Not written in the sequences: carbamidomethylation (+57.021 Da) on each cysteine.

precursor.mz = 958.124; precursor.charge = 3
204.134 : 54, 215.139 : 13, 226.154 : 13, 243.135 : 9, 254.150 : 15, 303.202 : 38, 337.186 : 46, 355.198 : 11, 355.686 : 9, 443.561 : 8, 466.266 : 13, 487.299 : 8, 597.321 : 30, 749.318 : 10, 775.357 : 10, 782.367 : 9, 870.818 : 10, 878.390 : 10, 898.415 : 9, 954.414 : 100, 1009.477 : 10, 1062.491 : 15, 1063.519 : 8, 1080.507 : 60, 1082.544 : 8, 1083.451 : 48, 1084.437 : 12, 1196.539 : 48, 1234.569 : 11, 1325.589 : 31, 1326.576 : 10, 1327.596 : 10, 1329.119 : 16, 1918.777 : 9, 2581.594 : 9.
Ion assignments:
* 204.134 = y2
* 303.202 = y3
* 466.266 = y4
* 782.367 = y7
* 954.414 = y9
* 1083.451 = y10
* 1196.539 = y11
* 1325.589 = y12
* 749.318 = b9
* 1009.477 = b11
* 1080.507 = b12
* 1062.491 = b12-H2O
* 215.139 = int(TL)
* 243.135 = int(LE)
* 254.150 = int(PGV)
* 355.198 = int(PGVT)
* 597.321 = int(PGVTLE)
Interpretation: GSGGQSFGAFLAPGVTLELEGDSNDYVGK, 0.90
Modifications: none
Molecular formula: C126H190N32O45
Calculated mass: 2871.3563 Da
Residues the ladder does not order: G1-A9, F10-L11, P13-L17, G21-D22, S23-D25, G28-K29

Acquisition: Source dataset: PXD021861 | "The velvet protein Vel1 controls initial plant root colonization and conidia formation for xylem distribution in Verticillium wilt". The sample comes from Verticillium dahliae JR2. Recorded for this sample: strain: JR2; material: mycelium; medium: potato dextrose medium; time: 72 h growth; extract: GFP-Trap affinity pull-down. For digestion, trypsin was used. Instrument = Q Exactive HF. The software merged each recognised isotope cluster into one peak at charge 1.